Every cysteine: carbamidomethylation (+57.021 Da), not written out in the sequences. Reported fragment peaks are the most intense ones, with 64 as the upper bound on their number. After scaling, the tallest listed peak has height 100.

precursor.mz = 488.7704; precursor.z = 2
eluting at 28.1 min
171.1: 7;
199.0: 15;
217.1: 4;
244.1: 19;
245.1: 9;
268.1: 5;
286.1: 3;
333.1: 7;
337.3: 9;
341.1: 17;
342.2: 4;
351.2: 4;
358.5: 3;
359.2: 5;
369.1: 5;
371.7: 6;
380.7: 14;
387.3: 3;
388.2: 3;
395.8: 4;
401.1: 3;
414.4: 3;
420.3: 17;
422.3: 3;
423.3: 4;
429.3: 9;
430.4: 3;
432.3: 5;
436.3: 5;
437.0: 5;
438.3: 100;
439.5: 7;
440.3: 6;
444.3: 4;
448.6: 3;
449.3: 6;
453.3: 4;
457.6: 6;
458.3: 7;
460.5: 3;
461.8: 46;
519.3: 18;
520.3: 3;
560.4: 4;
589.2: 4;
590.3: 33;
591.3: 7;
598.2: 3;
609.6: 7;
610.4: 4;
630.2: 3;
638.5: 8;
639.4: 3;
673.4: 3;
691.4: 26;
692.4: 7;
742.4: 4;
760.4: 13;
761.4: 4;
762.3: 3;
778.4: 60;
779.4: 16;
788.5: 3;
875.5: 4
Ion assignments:
333.1,y3
432.3,y4
519.3,y5
590.3,y6
691.4,y7
778.4,y8
875.5,y9
438.3,y9^2
199.0,b2
286.1,b3
387.3,b4
458.3,b5
673.4,y7-H2O
337.3,y7-H2O^2
760.4,y8-H2O
380.7,y8-H2O^2
429.3,y9-H2O^2
268.1,b3-H2O
369.1,b4-H2O
171.1,a2
359.2,a4
520.3,y5 M+1
591.3,y6 M+1
692.4,y7 M+1
779.4,y8 M+1
Matches:
#1 TPSTASVSVK (confident, 99%)
Chemical formula: C41H73N11O16; Calculated monoisotopic mass: 975.5237 Da; Error: +2.6 ppm; Explained intensity: 61%; Bonds covered: 7 of 9; Protein match: DUF1410 domain-containing protein (mhp447, Q600K8); Position in protein: 173-182; Organism: Mesomycoplasma hyopneumoniae; Order not shown by the fragments: S8-K10

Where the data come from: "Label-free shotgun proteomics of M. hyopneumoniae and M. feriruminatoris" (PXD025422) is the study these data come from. The study covers Mesomycoplasma hyopneumoniae 232 and Mycoplasma feriruminatoris. Sample details: strain: 232; material: cells; medium: Hayflick medium without glucose with 0.5% sodium pyruvate; time: 48 h growth. The digesting enzyme was trypsin. Instrument: LTQ Orbitrap Velos, CID. The fragment scans are low resolution (about ±0.5 m/z).